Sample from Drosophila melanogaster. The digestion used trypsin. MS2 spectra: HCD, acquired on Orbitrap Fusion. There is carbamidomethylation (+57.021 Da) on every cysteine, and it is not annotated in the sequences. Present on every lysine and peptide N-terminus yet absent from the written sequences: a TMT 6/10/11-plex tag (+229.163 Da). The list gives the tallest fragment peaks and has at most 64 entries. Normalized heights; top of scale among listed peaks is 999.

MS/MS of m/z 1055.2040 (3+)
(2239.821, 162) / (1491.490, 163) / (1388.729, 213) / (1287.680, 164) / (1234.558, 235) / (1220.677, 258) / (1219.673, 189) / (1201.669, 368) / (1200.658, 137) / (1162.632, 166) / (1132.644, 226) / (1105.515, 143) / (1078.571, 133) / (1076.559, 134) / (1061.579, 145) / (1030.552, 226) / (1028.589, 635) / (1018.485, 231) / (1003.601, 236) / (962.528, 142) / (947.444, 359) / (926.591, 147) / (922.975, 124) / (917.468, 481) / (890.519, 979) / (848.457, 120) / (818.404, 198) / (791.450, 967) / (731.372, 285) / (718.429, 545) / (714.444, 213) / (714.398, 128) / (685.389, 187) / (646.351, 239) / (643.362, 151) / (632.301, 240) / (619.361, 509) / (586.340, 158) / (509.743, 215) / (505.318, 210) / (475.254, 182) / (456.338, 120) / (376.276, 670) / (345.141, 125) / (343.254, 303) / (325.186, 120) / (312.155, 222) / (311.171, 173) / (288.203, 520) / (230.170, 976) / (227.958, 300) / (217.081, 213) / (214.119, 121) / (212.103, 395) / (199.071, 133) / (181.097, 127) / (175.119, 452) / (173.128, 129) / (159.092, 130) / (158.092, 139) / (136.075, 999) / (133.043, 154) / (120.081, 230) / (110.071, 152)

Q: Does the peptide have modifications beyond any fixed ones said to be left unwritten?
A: No.

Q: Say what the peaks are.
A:
133.043	imm. C(cam)
136.075	imm. Y
230.170	tag ion
311.171	int(PNV)
343.254	b1
376.276	y1
456.338	b2
505.318	y2
619.361	y3
718.429	y4
791.450	b5
890.519	b6
1003.601	b7
1028.589	y7
1132.644	b8
1201.669	b9-H2O
1219.673	b9
1220.677	b9 isotope

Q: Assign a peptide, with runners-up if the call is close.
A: ILGYDVIESLYYCSDDPNVVNEK - 99%